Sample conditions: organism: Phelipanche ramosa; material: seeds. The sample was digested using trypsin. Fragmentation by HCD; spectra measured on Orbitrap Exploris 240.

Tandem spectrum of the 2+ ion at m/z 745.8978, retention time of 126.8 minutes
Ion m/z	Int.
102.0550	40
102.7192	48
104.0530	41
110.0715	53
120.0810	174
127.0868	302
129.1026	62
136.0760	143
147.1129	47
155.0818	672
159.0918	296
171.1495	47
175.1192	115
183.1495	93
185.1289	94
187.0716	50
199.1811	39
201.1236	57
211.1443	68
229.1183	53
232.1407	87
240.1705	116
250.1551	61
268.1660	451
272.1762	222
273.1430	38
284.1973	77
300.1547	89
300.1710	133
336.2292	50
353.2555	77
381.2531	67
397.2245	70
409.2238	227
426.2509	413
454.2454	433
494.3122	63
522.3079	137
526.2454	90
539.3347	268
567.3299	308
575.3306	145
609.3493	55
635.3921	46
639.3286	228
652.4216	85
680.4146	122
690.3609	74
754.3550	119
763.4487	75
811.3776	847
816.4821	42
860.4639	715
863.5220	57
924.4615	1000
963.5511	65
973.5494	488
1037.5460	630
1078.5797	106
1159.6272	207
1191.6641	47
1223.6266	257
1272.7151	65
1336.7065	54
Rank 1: GPLWILGDIFM(ox)GR
Estimated confidence: 0.99
Mods: oxidation on M11
Molecular formula: C70H107N17O17S
Mass error: +3.9 ppm
Bond coverage: 10 of 12
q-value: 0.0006
Neutral mass: 1489.781 Da
Residues whose order the peaks leave open: G1-P2, F10-M11
Assigned peaks: 924.46 [y8], 811.38 [y7], 860.46 [y8-CH4SO], 155.08 [b2], 1037.55 [y9], 973.55 [y9-CH4SO], 268.17 [b3], 454.25 [b4], 426.25 [a4], 567.33 [b5], 127.09 [a2], 159.09 [imm(W)], 539.33 [a5], 1223.63 [y10], 639.33 [y5], 272.18 [internal-LW-CO], 1159.63 [y10-CH4SO], 120.08 [imm(F)], 575.33 [y5-CH4SO], 300.17 [internal-LW], 680.41 [b6], 754.36 [y6], 240.17 [a3], 175.12 [y1], 183.15 [internal-PL-CO], 526.25 [y4], 232.14 [y2], 652.42 [a6], 284.20 [internal-ILG], 690.36 [y6-CH4SO], 397.22 [internal-PLW], 211.14 [internal-PL], 1272.72 [y11-CH4SO], 250.16 [b3-H2O], 201.12 [internal-DI-CO], 1336.71 [y11], 229.12 [internal-DI], 104.05 [imm(M)]